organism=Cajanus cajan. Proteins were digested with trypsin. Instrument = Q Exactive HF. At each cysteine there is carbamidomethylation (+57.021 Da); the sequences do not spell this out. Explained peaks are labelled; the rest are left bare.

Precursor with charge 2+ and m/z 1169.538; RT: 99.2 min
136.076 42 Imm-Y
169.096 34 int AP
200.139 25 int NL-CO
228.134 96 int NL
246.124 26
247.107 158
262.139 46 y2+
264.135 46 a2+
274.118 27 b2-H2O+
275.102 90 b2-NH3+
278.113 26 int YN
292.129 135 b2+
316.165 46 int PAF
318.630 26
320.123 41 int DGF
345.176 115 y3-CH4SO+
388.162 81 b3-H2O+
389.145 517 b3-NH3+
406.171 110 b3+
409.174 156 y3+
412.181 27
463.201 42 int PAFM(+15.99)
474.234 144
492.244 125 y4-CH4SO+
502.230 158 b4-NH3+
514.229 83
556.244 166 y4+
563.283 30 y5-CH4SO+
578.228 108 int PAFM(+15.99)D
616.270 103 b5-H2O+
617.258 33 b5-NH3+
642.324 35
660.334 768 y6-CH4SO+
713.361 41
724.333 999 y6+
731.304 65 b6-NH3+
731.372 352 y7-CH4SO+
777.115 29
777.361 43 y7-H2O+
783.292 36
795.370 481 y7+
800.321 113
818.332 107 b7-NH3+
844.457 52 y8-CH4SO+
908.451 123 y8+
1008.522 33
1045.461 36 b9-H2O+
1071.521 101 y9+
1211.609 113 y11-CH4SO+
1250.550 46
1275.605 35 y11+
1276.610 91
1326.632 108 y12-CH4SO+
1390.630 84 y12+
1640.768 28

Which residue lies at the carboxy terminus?
Lysine [K].

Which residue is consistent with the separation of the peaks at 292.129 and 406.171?
The observed gap, 114.042, agrees with the residue mass of asparagine (N), 114.043.

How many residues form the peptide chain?
20 residues in total.

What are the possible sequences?
1. QYNLDNSIDGFYIAPAFM(+15.99)DK [high, 99%]

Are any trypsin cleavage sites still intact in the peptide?
None.

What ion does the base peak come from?
It is y6+ at m/z 724.333: the last 6 residues (PAFMDK), charge 1+.

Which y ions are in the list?
y2, y3, y4, y6, y7, y8, y9, y11 and y12.

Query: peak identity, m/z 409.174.
m/z 409.174 is identified as y3+, representing the last 3 residues (MDK), charge 1+.